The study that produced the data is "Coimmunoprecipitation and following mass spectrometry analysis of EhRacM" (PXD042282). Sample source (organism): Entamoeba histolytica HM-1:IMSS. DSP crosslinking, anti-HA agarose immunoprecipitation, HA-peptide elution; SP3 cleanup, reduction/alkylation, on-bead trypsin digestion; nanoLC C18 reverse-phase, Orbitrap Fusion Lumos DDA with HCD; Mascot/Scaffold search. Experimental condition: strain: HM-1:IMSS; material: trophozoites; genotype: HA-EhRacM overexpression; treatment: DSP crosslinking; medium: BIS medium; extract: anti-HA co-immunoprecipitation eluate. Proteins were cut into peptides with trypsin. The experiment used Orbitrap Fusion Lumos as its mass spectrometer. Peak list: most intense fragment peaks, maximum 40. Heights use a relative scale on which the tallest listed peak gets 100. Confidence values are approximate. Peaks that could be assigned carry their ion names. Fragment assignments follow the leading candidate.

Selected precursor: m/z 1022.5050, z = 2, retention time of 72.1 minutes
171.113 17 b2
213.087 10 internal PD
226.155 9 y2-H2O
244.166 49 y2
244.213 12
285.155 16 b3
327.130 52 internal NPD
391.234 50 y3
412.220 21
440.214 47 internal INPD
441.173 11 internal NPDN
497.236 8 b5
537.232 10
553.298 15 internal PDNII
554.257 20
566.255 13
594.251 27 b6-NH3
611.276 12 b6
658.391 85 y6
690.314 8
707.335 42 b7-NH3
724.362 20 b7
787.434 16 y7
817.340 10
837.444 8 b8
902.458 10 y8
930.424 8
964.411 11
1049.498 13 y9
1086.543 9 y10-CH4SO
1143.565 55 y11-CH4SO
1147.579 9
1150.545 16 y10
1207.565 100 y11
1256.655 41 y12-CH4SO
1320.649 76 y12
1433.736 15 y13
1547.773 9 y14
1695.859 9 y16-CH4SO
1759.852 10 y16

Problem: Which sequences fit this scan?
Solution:
1. GINPDNIIGTM[+15.9949]DEPGIFPK | confident, 99%

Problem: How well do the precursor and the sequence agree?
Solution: The theoretical m/z is 1022.5064, which gives an error of -1.4 ppm.

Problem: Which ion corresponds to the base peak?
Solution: The peak at m/z 1207.565 is the ion y11, which here means the last 11 residues (GTMDEPGIFPK), charge 1+.

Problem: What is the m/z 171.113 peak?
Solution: The ion at m/z 171.113 is b2, corresponding to the first 2 residues (GI), charge 1+.

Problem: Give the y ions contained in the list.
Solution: y2, y3, y6, y7, y8, y9, y10, y11, y12, y13, y14 and y16.